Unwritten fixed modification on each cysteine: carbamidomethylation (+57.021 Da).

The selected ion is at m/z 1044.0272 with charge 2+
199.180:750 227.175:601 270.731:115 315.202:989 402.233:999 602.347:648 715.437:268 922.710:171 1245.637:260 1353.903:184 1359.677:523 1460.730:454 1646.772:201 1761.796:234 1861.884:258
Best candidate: LIVDDATNDDNSVISLSPAK
Reliability: confident, 99%
Modified residues: none
Calculated monoisotopic mass: 2086.0430 Da
Share of listed intensity explained: 89%
Cleavages seen: 10 of 19
Explained peaks:
315.20,y3
402.23,y4
602.35,y6
715.44,y7
1245.64,y12
1359.68,y13
1460.73,y14
1646.77,y16
1761.80,y17
227.18,b2
199.18,a2

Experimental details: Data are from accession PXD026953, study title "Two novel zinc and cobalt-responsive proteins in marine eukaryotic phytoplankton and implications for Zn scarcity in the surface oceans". Recorded for this sample: organism: Thalassiosira pseudonana; strain: CCMP1335; material: whole cells; treatment: zinc added (no cobalt); time: log phase; medium: EDTA-buffered trace metal seawater medium. The proteins had been digested by trypsin. Note that the instrument was Q Exactive.